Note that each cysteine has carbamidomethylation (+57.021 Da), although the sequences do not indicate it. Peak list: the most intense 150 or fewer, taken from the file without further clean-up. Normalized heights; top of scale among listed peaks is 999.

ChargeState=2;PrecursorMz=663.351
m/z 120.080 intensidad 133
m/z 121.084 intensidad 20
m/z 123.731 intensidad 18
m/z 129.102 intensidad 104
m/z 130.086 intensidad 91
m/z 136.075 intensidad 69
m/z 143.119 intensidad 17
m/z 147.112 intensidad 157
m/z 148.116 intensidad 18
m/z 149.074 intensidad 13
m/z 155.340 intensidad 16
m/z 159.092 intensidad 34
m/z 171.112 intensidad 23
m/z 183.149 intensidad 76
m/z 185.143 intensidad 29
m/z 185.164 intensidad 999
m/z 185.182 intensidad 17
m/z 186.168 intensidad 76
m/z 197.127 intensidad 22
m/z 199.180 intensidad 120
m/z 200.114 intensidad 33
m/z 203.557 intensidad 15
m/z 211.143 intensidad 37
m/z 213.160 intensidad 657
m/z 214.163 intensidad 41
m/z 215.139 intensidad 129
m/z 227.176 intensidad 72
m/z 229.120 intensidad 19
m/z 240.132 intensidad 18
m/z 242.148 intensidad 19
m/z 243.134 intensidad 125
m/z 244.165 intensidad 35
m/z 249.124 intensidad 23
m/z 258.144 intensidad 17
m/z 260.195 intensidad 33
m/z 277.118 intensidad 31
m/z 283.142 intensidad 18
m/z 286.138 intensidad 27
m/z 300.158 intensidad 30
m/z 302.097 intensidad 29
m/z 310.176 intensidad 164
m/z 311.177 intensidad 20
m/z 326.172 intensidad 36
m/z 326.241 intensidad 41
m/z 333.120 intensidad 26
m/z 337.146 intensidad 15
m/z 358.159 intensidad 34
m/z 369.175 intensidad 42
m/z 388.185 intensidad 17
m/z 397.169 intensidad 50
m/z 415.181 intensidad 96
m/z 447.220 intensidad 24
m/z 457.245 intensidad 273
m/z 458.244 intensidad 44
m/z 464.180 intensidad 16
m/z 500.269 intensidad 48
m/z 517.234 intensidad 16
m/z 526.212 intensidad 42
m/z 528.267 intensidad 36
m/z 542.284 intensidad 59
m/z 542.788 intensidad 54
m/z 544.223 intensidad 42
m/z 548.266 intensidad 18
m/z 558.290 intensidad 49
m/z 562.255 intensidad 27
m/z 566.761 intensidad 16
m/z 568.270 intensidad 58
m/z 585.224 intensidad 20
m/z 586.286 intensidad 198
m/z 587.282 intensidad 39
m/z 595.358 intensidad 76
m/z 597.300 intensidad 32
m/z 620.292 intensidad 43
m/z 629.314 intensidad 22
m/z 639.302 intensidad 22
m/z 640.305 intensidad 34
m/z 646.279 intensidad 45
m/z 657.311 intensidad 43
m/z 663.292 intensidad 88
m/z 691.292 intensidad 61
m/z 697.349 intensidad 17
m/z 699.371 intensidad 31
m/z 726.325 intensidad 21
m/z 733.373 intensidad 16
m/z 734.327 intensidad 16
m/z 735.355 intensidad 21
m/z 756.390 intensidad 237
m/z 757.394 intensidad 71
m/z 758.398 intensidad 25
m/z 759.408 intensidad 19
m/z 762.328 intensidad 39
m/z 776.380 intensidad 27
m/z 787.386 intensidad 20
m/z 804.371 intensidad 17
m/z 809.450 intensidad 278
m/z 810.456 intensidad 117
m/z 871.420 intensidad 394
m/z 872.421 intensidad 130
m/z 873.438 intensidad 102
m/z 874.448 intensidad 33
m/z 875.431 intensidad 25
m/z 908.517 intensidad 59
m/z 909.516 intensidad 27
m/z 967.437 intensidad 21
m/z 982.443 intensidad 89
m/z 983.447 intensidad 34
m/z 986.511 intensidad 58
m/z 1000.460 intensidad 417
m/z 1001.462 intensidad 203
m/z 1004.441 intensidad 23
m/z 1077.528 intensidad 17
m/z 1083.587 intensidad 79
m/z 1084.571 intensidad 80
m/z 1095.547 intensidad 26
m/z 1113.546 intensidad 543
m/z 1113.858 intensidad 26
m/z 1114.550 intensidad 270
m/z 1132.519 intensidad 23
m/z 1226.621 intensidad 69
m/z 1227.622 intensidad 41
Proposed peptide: VLLEDGIEFYK
Reliability: near certain
Chemical formula: C63H96N12O19
Share of listed intensity explained: 70%
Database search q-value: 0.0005
Species: Homo sapiens
Neutral mass: 1324.687 Da
Ion assignments: 185.16 (a2) | 213.16 (b2) | 1113.55 (y9) | 1000.46 (y8) | 871.42 (y7) | 457.25 (y3) | 1114.55 (y9+i) | 756.39 (y6) | 1001.46 (y8+i) | 586.29 (y4) | 310.18 (y2) | 147.11 (y1) | 120.08 (F immonium) | 872.42 (y7+i) | 215.14 (LE-CO internal) | 243.13 (LE internal) | 199.18 (LL-CO internal) | 129.10 (y1-H2O) | 415.18 (LEDG internal) | 130.09 (y1-NH3) | 982.44 (y8-H2O) | 186.17 (a2+i) | 227.18 (LL internal) | 757.39 (y6+i) | 1226.62 (y10) | 136.08 (Y immonium) | 568.27 (y4-H2O) | 458.24 (y3+i) | 326.24 (b3) | 1227.62 (y10+i) | 214.16 (b2+i) | 983.45 (y8-H2O+i) | 358.16 (LED internal) | 277.12 (EF internal) | 699.37 (y5) | 302.10 (EDG internal) | 286.14 (DGI internal) | 758.40 (y6+2i) | 447.22 (GIEF internal) | 171.11 (GI internal) | 249.12 (EF-CO internal) | 121.08 (F immonium+i) | 311.18 (y2+i) | 759.41 (y6+3i) | 548.27 (y9-H2O^2) | 148.12 (y1+i) | 143.12 (GI-CO internal)

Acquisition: Origin (species): Homo sapiens. The sample: material: L-PRF conditioned medium; extract: conditioned medium, 3 kDa ultrafiltration. The digestion used trypsin. Mass spectrometer: LTQ Orbitrap Elite. Fragmentation method: HCD.